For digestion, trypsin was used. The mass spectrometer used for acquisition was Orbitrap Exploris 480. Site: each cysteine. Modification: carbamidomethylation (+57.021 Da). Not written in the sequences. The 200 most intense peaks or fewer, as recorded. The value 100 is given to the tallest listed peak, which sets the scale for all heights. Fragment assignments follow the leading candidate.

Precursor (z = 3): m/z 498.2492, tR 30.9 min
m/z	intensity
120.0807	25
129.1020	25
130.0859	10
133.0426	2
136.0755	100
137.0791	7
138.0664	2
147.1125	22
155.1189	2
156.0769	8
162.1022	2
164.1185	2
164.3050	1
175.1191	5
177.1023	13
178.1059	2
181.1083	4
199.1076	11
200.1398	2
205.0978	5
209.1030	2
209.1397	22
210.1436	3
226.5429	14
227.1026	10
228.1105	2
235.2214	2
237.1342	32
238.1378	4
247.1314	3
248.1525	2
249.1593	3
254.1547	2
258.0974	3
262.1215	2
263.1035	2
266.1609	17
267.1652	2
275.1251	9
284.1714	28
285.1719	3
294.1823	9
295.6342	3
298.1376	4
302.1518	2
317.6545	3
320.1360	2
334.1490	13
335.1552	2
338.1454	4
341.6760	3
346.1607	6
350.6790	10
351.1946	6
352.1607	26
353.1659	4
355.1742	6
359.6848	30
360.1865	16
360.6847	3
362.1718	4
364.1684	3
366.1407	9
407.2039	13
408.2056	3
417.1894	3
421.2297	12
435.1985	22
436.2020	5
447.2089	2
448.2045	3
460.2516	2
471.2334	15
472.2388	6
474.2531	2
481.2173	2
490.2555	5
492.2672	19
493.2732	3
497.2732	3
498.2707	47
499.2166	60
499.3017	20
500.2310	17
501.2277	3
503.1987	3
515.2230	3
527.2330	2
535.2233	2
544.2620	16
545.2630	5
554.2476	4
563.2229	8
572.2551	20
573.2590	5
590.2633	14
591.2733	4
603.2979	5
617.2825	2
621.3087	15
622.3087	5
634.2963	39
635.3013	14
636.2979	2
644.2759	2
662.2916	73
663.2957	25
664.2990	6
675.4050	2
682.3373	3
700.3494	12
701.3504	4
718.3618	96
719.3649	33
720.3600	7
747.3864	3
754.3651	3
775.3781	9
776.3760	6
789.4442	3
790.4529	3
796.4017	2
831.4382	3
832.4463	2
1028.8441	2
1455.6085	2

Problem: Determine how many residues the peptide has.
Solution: 12 residues.

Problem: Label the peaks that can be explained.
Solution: 147.1125 y1 +K, 284.1714 y2 +H, 421.2297 y3 +H, 492.2672 y4 +A, 621.3087 y5 +E, 718.3618 y6 +P, 359.6848 y6++, 831.4382 y7 +I, 237.1342 b2 +HV, 352.1607 b3 +D, 662.2916 b5 +FY, 775.3781 b6 +I, 129.1020 y1-H2O, 130.0859 y1-NH3, 266.1609 y2-H2O, 474.2531 y4-H2O, 603.2979 y5-H2O, 302.1518 y5-H2O++, 700.3494 y6-H2O, 350.6790 y6-H2O++, 334.1490 b3-H2O, 481.2173 b4-H2O, 644.2759 b5-H2O, 209.1397 a2, 634.2963 a5, 747.3864 a6, 181.1083 int. AH-CO, 199.1076 int. PE-CO, 209.1030 int. AH, 227.1026 int. PE, 247.1314 int. HH-CO, 263.1035 int. DF, 275.1251 int. HH, 298.1376 int. PEA, 320.1360 int. EAH-H2O, 338.1454 int. EAH, 346.1607 int. AHH, 362.1718 int. VDF, 435.1985 int. PEAH, 572.2551 int. PEAHH, 120.0807 imm F, 136.0755 imm Y, 137.0791 imm Y iso1, 210.1436 a2 iso1, 238.1378 b2 iso1, 267.1652 y2-H2O iso1, 285.1719 y2 iso1, 335.1552 b3-H2O iso1, 353.1659 b3 iso1, 360.1865 y6++ iso1, 360.6847 y6++ iso2, 436.2020 int. PEAH iso1, 493.2732 y4 iso1, 573.2590 int. PEAHH iso1, 622.3087 y5 iso1, 635.3013 a5 iso1, 663.2957 b5 iso1, 664.2990 b5 iso2, 701.3504 y6-H2O iso1, 719.3649 y6 iso1, 776.3760 b6 iso1, 832.4463 y7 iso1

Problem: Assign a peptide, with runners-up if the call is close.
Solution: HVDFYIPEAHHK (near certain, 99%)

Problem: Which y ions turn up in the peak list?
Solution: y1, y2, y3, y4, y5, y6 and y7.

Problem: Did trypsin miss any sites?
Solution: No site was missed.